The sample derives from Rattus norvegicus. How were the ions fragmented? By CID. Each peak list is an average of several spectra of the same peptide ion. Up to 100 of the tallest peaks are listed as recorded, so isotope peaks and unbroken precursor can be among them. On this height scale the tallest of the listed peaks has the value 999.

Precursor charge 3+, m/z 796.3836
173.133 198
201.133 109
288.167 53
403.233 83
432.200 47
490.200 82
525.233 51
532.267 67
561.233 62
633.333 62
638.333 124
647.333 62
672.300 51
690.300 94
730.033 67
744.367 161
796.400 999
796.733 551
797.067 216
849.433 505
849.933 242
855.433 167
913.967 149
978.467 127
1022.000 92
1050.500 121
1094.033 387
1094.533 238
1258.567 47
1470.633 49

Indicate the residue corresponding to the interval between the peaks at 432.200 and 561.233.
Peak-to-peak difference 129.033; matches glutamate (E), residue mass 129.043.

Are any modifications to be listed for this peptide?
No modifications to list.

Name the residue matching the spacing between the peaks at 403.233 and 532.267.
Observed 129.034, residue mass 129.043, matched to glutamate (E).

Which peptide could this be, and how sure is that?
TVSGSEEPLPDTYRPPEEVER 0.99

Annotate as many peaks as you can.
173.133: a_2
201.133: b_2
288.167: b_3
403.233: y_3
432.200: b_5
532.267: y_4
561.233: b_6
638.333: y_10++
672.300: b_7-H2O
690.300: b_7
744.367: y_12++
796.400: p+++
796.733: p+++ iso1
797.067: p+++ iso2
849.433: y_14++
849.933: y_14++ iso1
855.433: y_7
913.967: y_15++
978.467: y_16++
1022.000: y_17++
1050.500: y_18++
1094.033: y_19++
1094.533: y_19++ iso1
1258.567: y_10-NH3
1470.633: y_12-NH3